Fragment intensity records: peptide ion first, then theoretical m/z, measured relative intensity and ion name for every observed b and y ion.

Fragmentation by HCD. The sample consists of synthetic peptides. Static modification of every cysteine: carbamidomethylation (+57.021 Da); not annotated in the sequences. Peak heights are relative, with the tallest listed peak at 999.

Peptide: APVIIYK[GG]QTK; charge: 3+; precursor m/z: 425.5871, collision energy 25
```
147.11: I = 422 "y1"
169.10: I = 546 "b2"
248.16: I = 340 "y2"
268.17: I = 381 "b3"
309.68: I = 62 "y4(2+)"
376.22: I = 381 "y3"
381.25: I = 587 "b4"
391.21: I = 340 "y5(2+)"
447.76: I = 391 "y6(2+)"
450.27: I = 31 "b7(2+)"
494.33: I = 350 "b5"
504.30: I = 237 "y7(2+)"
514.30: I = 21 "b8(2+)"
553.83: I = 185 "y8(2+)"
564.82: I = 62 "b9(2+)"
602.36: I = 525 "y9(2+)"
618.36: I = 721 "y4"
657.40: I = 113 "b6"
781.42: I = 999 "y5"
894.50: I = 700 "y6"
1007.59: I = 268 "y7"
1106.66: I = 31 "y8"
```

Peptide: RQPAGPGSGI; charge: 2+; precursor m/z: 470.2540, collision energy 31
```
132.10: I = 370 "y1"
189.12: I = 440 "y2"
255.64: I = 40 "b5(2+)"
276.16: I = 90 "y3"
285.17: I = 380 "b2"
304.17: I = 70 "b6(2+)"
332.68: I = 90 "b7(2+)"
333.18: I = 50 "y4"
376.20: I = 50 "b8(2+)"
404.71: I = 50 "b9(2+)"
430.23: I = 220 "y5"
453.26: I = 380 "b4"
487.25: I = 160 "y6"
510.28: I = 999 "b5"
558.29: I = 50 "y7"
607.33: I = 40 "b6"
655.34: I = 689 "y8"
664.35: I = 470 "b7"
751.38: I = 529 "b8"
808.41: I = 649 "b9"
```

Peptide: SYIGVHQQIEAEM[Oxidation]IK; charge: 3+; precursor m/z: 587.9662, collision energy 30
```
147.11: I = 300 "y1"
251.10: I = 579 "b2"
260.20: I = 270 "y2"
364.19: I = 40 "b3"
407.23: I = 190 "y3"
457.23: I = 20 "b8(2+)"
536.27: I = 40 "y4"
553.28: I = 80 "y9(2+)"
607.31: I = 160 "y5"
621.81: I = 400 "y10(2+)"
671.35: I = 80 "y11(2+)"
699.86: I = 649 "y12(2+)"
736.35: I = 260 "y6"
756.40: I = 999 "y13(2+)"
849.44: I = 120 "y7"
913.45: I = 100 "b8"
977.50: I = 140 "y8"
1105.56: I = 170 "y9"
```

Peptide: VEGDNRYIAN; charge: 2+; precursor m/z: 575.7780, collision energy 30
```
133.06: I = 440 "y1"
204.10: I = 370 "y2"
229.12: I = 460 "b2"
417.69: I = 110 "b7(2+)"
750.39: I = 130 "y6"
834.37: I = 180 "b7"
922.44: I = 999 "y8"
947.46: I = 430 "b8"
1018.50: I = 220 "b9"
1051.48: I = 210 "y9"
```

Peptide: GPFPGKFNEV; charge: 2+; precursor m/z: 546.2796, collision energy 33
```
118.09: I = 60 "y1"
155.08: I = 999 "b2"
302.15: I = 150 "b3"
361.17: I = 10 "y3"
395.71: I = 130 "y7(2+)"
508.24: I = 20 "y4"
636.34: I = 50 "y5"
693.36: I = 100 "y6"
731.39: I = 10 "b7"
790.41: I = 899 "y7"
845.43: I = 30 "b8"
937.48: I = 120 "y8"
974.47: I = 30 "b9"
```

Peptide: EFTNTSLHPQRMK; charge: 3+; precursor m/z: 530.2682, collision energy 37
```
147.11: I = 80 "y1"
277.12: I = 20 "b2"
278.15: I = 10 "y2"
330.19: I = 150 "y5(2+)"
398.72: I = 140 "y6(2+)"
434.25: I = 10 "y3"
455.26: I = 20 "y7(2+)"
498.77: I = 90 "y8(2+)"
514.25: I = 10 "b9(2+)"
549.30: I = 130 "y9(2+)"
562.31: I = 70 "y4"
606.32: I = 80 "y10(2+)"
656.84: I = 120 "y11(2+)"
659.37: I = 999 "y5"
796.42: I = 210 "y6"
909.51: I = 70 "y7"
996.54: I = 40 "y8"
1097.59: I = 20 "y9"
```

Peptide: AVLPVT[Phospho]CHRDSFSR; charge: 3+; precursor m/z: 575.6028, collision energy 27
```
171.11: I = 310 "b2"
284.20: I = 90 "b3"
384.19: I = 20 "y6(2+)"
496.25: I = 30 "y4"
532.74: I = 60 "y8(2+)"
623.25: I = 30 "y9(2+)"
721.31: I = 999 "y11(2+)"
777.85: I = 300 "y12(2+)"
827.38: I = 10 "y13(2+)"
```